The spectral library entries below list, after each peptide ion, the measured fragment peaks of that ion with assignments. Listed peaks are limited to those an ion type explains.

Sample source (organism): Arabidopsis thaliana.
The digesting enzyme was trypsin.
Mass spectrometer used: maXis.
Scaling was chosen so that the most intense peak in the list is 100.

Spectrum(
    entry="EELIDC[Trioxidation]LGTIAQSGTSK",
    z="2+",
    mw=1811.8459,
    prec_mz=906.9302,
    mz=[234.144, 259.090, 342.204, 354.166, 372.176, 467.248, 479.244, 485.258, 607.304, 678.342, 751.288, 791.422, 836.368, 864.373, 892.470, 931.485, 932.482, 949.494, 1117.506, 1213.580],
    I=[12, 8, 7, 7, 22, 11, 27, 8, 17, 94, 15, 9, 10, 10, 20, 7, 12, 100, 7, 8],
    assignment=["y2", "b2", "internal LID", "b3-H2O", "b3", "b4-H2O", "y5", "b4", "y6", "y7", "b6", "y8", "a7", "b7", "y9", "y10-H2O", "y10-NH3", "y10", "b10-H2O", "y12"]
)
Reliability: very likely

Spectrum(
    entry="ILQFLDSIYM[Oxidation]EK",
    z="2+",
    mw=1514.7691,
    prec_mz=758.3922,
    mz=[227.174, 229.119, 242.152, 248.138, 276.133, 276.153, 355.234, 423.189, 474.305, 502.303, 586.254, 636.300, 786.367, 837.401, 901.397, 930.526, 1014.483, 1097.549, 1098.551, 1161.555, 1272.584, 1289.610, 1290.611],
    I=[24, 10, 29, 21, 23, 16, 62, 26, 32, 13, 37, 41, 38, 23, 100, 11, 40, 16, 17, 87, 15, 14, 16],
    assignment=["b2", "internal LD", "internal LQ", "internal QF-CO", "internal QF", "y2", "b3", "y3", "a4", "b4", "y4", "y10-H2O²⁺", "y6", "y7-CH4SO", "y7", "b8", "y8", "y9-CH4SO", "y9-CH4SO 13C", "y9", "y10-NH3", "y10", "y10 13C"]
)
Reliability: near certain

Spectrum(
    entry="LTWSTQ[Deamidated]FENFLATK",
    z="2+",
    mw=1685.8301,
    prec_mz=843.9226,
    mz=[215.139, 248.160, 319.198, 383.207, 591.297, 693.393, 727.850, 822.434, 847.391, 969.508, 1098.559, 1108.505, 1199.600, 1286.631],
    I=[21, 27, 31, 40, 17, 17, 18, 52, 17, 71, 28, 18, 77, 100],
    assignment=["b2", "y2", "y3", "b3-H2O", "y10-H2O²⁺", "y6", "y12-H2O²⁺", "y7", "b7-H2O", "y8", "y9", "b9", "y10", "y11"]
)
Reliability: near certain

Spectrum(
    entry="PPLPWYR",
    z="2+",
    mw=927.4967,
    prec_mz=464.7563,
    mz=[308.195, 311.160, 321.156, 338.176, 604.288, 621.316, 734.396, 831.452],
    I=[12, 19, 15, 28, 36, 100, 22, 58],
    assignment=["b3", "y4²⁺", "y2-NH3", "y2", "y4-NH3", "y4", "y5", "y6"]
)
Reliability: very likely